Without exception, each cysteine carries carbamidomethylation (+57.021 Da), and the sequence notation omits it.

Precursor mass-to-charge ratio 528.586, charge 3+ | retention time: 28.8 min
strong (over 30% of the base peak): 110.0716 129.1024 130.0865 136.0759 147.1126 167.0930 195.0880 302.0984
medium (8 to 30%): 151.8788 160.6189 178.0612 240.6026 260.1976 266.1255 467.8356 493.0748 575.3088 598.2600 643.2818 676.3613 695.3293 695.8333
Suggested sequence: GHAYVDHQTADEIK (confidence 0.99)
Formula: C68H102N20O24
Theoretical neutral mass: 1582.7376 Da
Matched intensity: 77%
Cleavages seen: 8 of 13
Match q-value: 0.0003
Interpreted peaks: 195.0880 [b2+] | 110.0716 [immonium H] | 147.1126 [y1+] | 167.0930 [a2+] | 129.1024 [y1-H2O+] | 136.0759 [immonium Y] | 130.0865 [y1-NH3+] | 260.1976 [y2+] | 676.3613 [y6+] | 598.2600 [b11++] | 643.2818 [b6+] | 695.8333 [y12++ 13C] | 266.1255 [b3+] | 695.3293 [y12++] | 575.3088 [y5+]

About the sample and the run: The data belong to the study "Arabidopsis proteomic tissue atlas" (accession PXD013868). The sample originates from Arabidopsis thaliana. Experimental condition: strain: Columbia-0; genotype: wild type. For digestion, trypsin was used. Spectra from Q Exactive HF, fragmentation method HCD.